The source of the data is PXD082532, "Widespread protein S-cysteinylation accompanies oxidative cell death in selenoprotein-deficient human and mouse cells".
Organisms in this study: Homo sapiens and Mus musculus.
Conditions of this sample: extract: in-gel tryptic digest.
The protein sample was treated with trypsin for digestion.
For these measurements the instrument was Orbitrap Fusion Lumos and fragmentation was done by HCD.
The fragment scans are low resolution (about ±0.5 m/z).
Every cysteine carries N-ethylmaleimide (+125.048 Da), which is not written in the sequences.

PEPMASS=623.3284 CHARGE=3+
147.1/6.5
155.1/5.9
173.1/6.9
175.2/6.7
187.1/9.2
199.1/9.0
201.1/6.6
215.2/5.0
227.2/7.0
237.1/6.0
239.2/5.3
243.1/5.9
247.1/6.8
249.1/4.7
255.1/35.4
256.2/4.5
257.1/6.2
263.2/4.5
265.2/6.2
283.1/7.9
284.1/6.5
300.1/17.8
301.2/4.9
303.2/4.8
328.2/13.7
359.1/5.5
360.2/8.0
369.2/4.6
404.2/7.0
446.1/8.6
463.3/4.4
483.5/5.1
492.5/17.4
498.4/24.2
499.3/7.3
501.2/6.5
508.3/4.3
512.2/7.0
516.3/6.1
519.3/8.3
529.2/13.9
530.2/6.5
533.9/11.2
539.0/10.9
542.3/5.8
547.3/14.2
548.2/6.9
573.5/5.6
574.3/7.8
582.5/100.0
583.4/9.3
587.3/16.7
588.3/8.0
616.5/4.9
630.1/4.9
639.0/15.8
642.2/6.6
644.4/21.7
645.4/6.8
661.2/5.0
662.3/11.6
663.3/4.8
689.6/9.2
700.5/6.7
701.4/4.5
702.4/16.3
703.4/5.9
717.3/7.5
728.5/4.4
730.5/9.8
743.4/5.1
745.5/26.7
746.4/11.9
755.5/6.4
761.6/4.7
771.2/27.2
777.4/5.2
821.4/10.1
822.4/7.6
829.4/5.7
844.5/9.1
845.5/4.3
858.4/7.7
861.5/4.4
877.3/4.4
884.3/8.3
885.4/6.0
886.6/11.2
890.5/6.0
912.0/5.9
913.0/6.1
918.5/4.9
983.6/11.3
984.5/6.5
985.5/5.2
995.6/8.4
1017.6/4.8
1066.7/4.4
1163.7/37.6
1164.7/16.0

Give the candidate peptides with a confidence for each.
CVYTIPAHQNLVTGVK, probability 99%

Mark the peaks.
{"y1": 147.1, "y3": 303.2, "y4": 404.2, "y6": 616.5, "y7": 730.5, "y8": 858.4, "y9": 995.6, "y9++": 498.4, "y10": 1066.7, "y10++": 533.9, "y11": 1163.7, "y11++": 582.5, "y12++": 639.0, "y13++": 689.6, "y14++": 771.2, "b2": 328.2, "b15++": 861.5, "a1": 201.1, "a2": 300.1, "a3": 463.3, "y11 M+1": 1164.7}

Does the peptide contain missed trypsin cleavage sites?
None were missed.

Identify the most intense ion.
The identity of the m/z 582.5 peak is y11++: the last 11 residues (PAHQNLVTGVK), charge 2+.